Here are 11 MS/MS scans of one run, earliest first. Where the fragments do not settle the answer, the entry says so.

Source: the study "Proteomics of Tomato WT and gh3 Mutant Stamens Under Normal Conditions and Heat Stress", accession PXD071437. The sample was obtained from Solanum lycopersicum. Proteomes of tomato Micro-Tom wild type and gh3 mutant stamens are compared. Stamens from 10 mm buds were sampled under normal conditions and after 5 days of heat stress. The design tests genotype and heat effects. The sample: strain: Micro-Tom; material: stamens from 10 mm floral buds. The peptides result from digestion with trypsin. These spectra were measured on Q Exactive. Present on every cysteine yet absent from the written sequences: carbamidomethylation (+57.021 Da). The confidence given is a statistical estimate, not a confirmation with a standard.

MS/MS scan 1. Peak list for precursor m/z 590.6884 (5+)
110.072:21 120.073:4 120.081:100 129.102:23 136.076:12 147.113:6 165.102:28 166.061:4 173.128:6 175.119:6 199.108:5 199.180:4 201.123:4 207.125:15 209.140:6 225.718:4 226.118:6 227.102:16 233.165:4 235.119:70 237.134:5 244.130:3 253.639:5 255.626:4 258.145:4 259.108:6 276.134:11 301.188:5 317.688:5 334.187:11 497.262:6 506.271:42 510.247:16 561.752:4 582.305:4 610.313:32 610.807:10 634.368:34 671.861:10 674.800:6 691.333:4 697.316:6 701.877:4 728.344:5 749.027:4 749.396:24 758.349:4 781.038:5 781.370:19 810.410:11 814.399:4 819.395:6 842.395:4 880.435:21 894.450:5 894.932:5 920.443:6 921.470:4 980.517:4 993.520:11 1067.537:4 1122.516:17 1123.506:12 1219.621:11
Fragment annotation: 110.072 H immonium; 120.081 F immonium; 175.119 y1; 199.108 internal-PT; 207.125 internal-PH-CO; 209.140 internal-HV-CO; 226.118 internal-QP; 227.102 internal-PE; 235.119 internal-PH; 237.134 internal-HV; 244.130 internal-DK; 253.639 y4²⁺; 255.626 b4²⁺; 259.108 b2-NH3; 276.134 b2; 317.688 y5²⁺; 334.187 internal-PHV; 497.262 y8²⁺; 506.271 y4; 510.247 b4; 610.313 y10²⁺; 634.368 y5; 691.333 y17³⁺; 749.396 y6; 781.038 y20³⁺; 880.435 y7; 993.520 y8; 1122.516 y19²⁺; 1219.621 y10
Possible sequences:
- FQPHVPTAFHHQTSDPELMDKPSFR (0.99)
Backbone bonds with an ion: 12 of 24

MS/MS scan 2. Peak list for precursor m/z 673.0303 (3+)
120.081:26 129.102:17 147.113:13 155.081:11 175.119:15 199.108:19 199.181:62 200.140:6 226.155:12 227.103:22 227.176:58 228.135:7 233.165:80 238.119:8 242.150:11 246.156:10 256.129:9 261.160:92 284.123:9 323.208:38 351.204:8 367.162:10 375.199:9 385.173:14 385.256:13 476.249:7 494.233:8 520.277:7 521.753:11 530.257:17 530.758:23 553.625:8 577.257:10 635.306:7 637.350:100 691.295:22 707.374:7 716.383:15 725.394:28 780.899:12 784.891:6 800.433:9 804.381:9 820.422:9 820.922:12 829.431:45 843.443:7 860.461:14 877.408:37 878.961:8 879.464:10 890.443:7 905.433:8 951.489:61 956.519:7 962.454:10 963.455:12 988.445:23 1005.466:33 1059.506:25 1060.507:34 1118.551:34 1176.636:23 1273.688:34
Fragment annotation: 120.081 F immonium; 175.119 y1; 199.108 internal-TP; 226.155 internal-PK; 227.103 internal-PE; 233.165 a2; 238.119 internal-GTP-H2O; 256.129 internal-GTP; 261.160 b2; 284.123 internal-PEG; 323.208 internal-PPK; 385.173 internal-PEGT; 385.256 y3; 476.249 y8²⁺; 637.350 y11²⁺; 716.383 y13²⁺; 725.394 y6; 780.899 y14²⁺; 820.422 y15-H2O²⁺; 820.922 y15-NH3²⁺; 829.431 y15²⁺; 878.961 y16²⁺; 879.464 y16²⁺ M+1; 951.489 y8; 1176.636 y10; 1273.688 y11
Possible sequences:
- IFVPEGTPPKPEPNEPLR (0.99)
Backbone bonds with an ion: 10 of 17; Taxon: Solanum lycopersicum
Probably co-isolated: VGPPPPPSGGLPGTLNSDEAR/3 at m/z 672.35, with 246.156 y2; 351.204 b4; 375.199 y3; 577.257 y5; 804.381 y7; 905.433 y8; 956.519 b11; 962.454 y9; 1059.506 y10

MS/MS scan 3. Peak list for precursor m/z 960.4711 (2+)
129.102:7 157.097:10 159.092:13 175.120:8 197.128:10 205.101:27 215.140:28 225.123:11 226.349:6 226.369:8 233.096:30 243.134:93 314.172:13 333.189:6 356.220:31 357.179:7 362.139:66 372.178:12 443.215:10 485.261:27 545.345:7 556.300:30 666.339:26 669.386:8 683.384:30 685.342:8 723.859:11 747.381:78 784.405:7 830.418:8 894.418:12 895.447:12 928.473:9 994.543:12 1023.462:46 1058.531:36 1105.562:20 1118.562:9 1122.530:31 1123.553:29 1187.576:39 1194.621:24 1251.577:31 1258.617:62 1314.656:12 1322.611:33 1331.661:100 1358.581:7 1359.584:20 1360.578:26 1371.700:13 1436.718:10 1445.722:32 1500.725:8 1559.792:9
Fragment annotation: 175.120 y1; 215.140 a2; 225.123 b2-H2O; 243.134 b2; 314.172 internal-ELA; 333.189 y3; 356.220 b3; 372.178 internal-EIE; 443.215 internal-ELAE; 485.261 b4; 669.386 b6; 683.384 y7-CH4SO; 747.381 y7; 830.418 y15-H2O²⁺; 894.418 y8; 928.473 precursor-CH4SO²⁺; 1023.462 y9; 1058.531 y10-CH4SO; 1122.530 y10; 1187.576 y11-CH4SO; 1251.577 y11; 1258.617 y12-CH4SO; 1322.611 y12; 1371.700 y13-CH4SO
Possible sequences:
- LEIELAEVEM[Oxidation]PGLM[Oxidation]ASR (0.90)
Backbone bonds with an ion: 11 of 16

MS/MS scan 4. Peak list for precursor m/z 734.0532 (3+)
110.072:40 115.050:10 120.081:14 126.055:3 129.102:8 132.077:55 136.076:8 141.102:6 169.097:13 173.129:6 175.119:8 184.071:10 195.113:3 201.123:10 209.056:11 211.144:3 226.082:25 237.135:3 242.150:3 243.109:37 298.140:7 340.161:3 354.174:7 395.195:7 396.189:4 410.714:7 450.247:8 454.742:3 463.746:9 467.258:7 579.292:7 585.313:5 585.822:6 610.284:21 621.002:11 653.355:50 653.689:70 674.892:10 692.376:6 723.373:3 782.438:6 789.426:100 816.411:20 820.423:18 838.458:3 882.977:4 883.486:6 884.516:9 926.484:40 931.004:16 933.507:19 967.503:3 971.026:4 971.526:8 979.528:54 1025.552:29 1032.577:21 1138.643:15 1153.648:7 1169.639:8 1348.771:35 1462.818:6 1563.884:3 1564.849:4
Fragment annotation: 110.072 H immonium; 120.081 F immonium; 141.102 internal-PA-CO; 169.097 internal-PA; 175.119 y1; 195.113 internal-PP; 211.144 internal-PL; 226.082 b2-NH3; 237.135 internal-VH; 243.109 b2; 298.140 internal-PAE; 340.161 b3; 395.195 internal-PPAE; 450.247 y4; 454.742 y8-H2O²⁺; 463.746 y8²⁺; 579.292 y5; 610.284 internal-PPAETN; 621.002 y17³⁺; 653.355 y18³⁺; 653.689 y18³⁺ M+1; 674.892 y12²⁺; 692.376 y6; 782.438 y14²⁺; 789.426 y7; 926.484 y8; 931.004 y17²⁺; 971.026 y18-NH3²⁺; 971.526 y18-NH3²⁺ M+1; 979.528 y18²⁺; 1025.552 y9; 1138.643 y10; 1348.771 y12; 1462.818 y13; 1563.884 y14
Possible sequences:
- NQPPAETNPLIVHPLEFAGR (0.99)
Backbone bonds with an ion: 13 of 19; Taxon: Solanum lycopersicum

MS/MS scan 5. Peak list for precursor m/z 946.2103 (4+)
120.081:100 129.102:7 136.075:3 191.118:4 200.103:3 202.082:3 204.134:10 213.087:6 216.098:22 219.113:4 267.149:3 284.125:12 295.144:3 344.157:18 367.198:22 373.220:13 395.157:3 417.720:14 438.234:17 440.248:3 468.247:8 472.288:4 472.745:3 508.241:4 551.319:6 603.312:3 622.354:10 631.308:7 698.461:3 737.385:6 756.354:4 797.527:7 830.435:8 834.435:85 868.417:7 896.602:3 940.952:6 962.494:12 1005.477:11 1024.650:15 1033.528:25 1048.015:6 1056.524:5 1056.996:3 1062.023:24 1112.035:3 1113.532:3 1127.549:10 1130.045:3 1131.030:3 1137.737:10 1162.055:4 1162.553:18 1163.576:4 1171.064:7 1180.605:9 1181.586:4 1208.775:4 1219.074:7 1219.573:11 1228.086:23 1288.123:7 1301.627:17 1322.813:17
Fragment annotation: 120.081 F immonium; 129.102 y1-H2O; 136.075 Y immonium; 191.118 internal-FA-CO; 200.103 internal-AQ; 202.082 internal-SN; 204.134 y2; 213.087 internal-PD; 216.098 b2; 219.113 internal-FA; 267.149 internal-FF-CO; 284.125 internal-PDA; 295.144 internal-FF; 344.157 b3; 367.198 y3; 417.720 y8²⁺; 438.234 y4; 468.247 internal-PDALA; 472.745 y9-H2O²⁺; 551.319 y5; 622.354 y6; 631.308 internal-PDALAY; 737.385 y7; 756.354 y14-NH3²⁺; 830.435 b7; 834.435 y8; 940.952 b16²⁺; 962.494 y9; 1005.477 b17²⁺; 1033.528 y10; 1056.524 b9-NH3; 1062.023 b18²⁺; 1127.549 b19²⁺; 1162.055 b20-H2O²⁺; 1162.553 b20-NH3²⁺; 1163.576 y11-NH3; 1171.064 b20²⁺; 1180.605 y11; 1219.074 b21-H2O²⁺; 1219.573 b21-NH3²⁺; 1228.086 b21²⁺; 1301.627 b22²⁺
Possible sequences:
- SQQPIYLKDEVVNNHDELMSNFFAQPDALAYGK (0.99)
Backbone bonds with an ion: 19 of 32

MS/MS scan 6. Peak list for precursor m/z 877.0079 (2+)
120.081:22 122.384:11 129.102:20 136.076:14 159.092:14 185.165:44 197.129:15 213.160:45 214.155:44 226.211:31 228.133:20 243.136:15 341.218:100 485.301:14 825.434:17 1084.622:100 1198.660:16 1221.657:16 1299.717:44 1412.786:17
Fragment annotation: 129.102 y1-H2O; 185.165 a2; 213.160 b2; 228.133 internal-VQ; 243.136 internal-IE; 341.218 b3; 1084.622 y10; 1198.660 y11; 1299.717 y12; 1412.786 y13
Possible sequences:
- LVQITNPSIEVADLIK (0.90)
Backbone bonds with an ion: 5 of 15; Taxon: Solanum lycopersicum

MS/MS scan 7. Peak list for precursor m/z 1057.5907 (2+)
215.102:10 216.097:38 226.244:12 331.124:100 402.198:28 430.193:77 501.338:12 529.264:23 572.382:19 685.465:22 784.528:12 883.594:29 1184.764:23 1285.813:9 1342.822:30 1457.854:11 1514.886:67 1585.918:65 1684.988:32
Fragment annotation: 215.102 internal-DV; 216.097 b2; 331.124 b3; 402.198 a4; 430.193 b4; 501.338 y5; 529.264 b5; 572.382 y6; 685.465 y7; 784.528 y8; 883.594 y9; 1184.764 y12; 1285.813 y13; 1342.822 y14; 1457.854 y15; 1514.886 y16; 1585.918 y17; 1684.988 y18
Possible sequences:
- SQDVVAGDGTTTVVVIAGALLK (0.99)
Backbone bonds with an ion: 14 of 21; Taxon: Solanum lycopersicum

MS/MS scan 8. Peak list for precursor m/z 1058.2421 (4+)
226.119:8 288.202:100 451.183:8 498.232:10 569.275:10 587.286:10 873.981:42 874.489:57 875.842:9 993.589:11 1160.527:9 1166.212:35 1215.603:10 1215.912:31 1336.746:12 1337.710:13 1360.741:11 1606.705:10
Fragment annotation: 226.119 b3-H2O; 288.202 y2; 498.232 b6-H2O; 569.275 b7-H2O; 587.286 b7; 873.981 y16²⁺; 874.489 y16²⁺ M+1; 993.589 y8; 1166.212 y30³⁺; 1336.746 y12
Possible sequences:
- AATSGQAFPQCVFDHWEMMSSDPLEAGSQAHQLVLDIR (0.60)

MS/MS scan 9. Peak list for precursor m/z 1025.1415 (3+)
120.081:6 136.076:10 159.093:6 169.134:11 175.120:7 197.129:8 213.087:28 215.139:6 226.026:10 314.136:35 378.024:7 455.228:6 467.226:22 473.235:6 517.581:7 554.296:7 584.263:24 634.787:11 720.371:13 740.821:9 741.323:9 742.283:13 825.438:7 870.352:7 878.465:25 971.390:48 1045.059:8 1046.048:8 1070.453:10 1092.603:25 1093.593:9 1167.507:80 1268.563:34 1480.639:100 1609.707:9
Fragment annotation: 120.081 F immonium; 136.076 Y immonium; 169.134 internal-PV-CO; 175.120 y1; 197.129 internal-PV; 213.087 internal-PD; 314.136 internal-PDT; 467.226 y3; 554.296 b6-H2O; 584.263 y9²⁺; 634.787 y10²⁺; 740.821 y12²⁺; 741.323 y12²⁺ M+1; 742.283 y5; 825.438 b9-H2O; 870.352 y6; 971.390 y7; 1070.453 y8; 1167.507 y9; 1268.563 y10; 1480.639 y12; 1609.707 y13
Possible sequences:
- VSNSALISAFMTELEPDTPVTQCDYER (0.90)
Backbone bonds with an ion: 10 of 26

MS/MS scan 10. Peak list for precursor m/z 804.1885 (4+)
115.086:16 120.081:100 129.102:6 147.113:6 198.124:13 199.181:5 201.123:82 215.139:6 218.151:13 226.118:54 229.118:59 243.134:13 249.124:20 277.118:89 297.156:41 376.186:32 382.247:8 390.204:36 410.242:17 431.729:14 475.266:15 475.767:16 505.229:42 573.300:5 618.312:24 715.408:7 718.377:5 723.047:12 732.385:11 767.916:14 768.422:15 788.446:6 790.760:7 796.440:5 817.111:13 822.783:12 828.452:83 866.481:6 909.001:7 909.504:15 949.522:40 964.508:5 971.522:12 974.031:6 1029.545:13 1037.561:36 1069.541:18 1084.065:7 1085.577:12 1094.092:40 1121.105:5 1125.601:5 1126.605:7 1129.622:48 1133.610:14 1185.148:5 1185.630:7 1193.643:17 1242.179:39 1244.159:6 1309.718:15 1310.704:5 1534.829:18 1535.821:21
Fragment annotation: 120.081 F immonium; 129.102 y1-H2O; 147.113 y1; 198.124 internal-PQ-CO; 201.123 a2; 215.139 internal-EL-CO; 218.151 y2; 226.118 internal-PQ; 229.118 b2; 243.134 internal-EL; 249.124 internal-FE-CO; 277.118 internal-FE; 297.156 internal-PQA; 376.186 b3; 390.204 internal-LFE; 410.242 internal-LPQA; 475.266 y9²⁺; 475.767 y9²⁺ M+1; 505.229 b4; 618.312 b5; 715.408 y7; 788.446 y14²⁺; 828.452 b7; 909.001 y16²⁺; 909.504 y16²⁺ M+1; 949.522 y9; 964.508 y17-H2O²⁺; 1037.561 y18²⁺; 1085.577 y19-NH3²⁺; 1094.092 y19²⁺; 1121.105 y20-NH3²⁺; 1129.622 y20²⁺; 1185.148 y21-NH3²⁺; 1193.643 y21²⁺; 1242.179 y22²⁺
Possible sequences:
- DLFELLPQAIQEQLLLERDPHGNVQVAK (0.99)
Backbone bonds with an ion: 15 of 27; Taxon: Solanum lycopersicum

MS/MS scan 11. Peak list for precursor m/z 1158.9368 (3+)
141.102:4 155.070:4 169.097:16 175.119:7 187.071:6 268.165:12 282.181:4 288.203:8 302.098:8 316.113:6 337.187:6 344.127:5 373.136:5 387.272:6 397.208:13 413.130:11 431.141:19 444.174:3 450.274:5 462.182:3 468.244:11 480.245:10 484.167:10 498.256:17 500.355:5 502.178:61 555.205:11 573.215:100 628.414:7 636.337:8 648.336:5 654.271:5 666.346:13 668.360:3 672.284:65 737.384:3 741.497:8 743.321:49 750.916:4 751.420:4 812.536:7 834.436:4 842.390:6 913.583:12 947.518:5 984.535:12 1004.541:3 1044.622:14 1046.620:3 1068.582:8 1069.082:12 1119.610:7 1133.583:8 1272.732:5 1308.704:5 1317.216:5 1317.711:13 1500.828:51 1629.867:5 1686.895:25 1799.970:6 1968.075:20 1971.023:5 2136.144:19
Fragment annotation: 141.102 internal-PA-CO; 169.097 internal-PA; 175.119 y1; 187.071 b2; 268.165 internal-AVP; 282.181 internal-PAL; 288.203 y2; 302.098 internal-GED; 316.113 b3; 337.187 internal-PAPA; 344.127 internal-PMD; 373.136 internal-GEDA; 387.272 y3; 397.208 internal-PAVE; 413.130 b4-H2O; 431.141 b4; 450.274 internal-PAPAL; 468.244 internal-PALGE; 484.167 b5-H2O; 498.256 internal-PAVET; 500.355 y4; 502.178 b5; 555.205 b6-H2O; 573.215 b6; 628.414 y5; 654.271 b7-H2O; 672.284 b7; 741.497 y6; 743.321 b8; 750.916 y13²⁺; 751.420 y13²⁺ M+1; 812.536 y7; 842.390 b9; 913.583 y8; 984.535 y18²⁺; 1044.622 y9; 1068.582 y20²⁺; 1069.082 y20²⁺ M+1; 1272.732 y11; 1308.704 y25-NH3²⁺; 1317.216 y25²⁺; 1317.711 y25²⁺ M+1; 1500.828 y13; 1629.867 y14; 1686.895 y15; 1799.970 y16; 1968.075 y18; 2136.144 y20
Possible sequences:
- [Acetyl]-SGEDAAVAVPAVETPAPALGEPMDIMTALQLVLR (0.99)
Backbone bonds with an ion: 24 of 33; Taxon: Solanum lycopersicum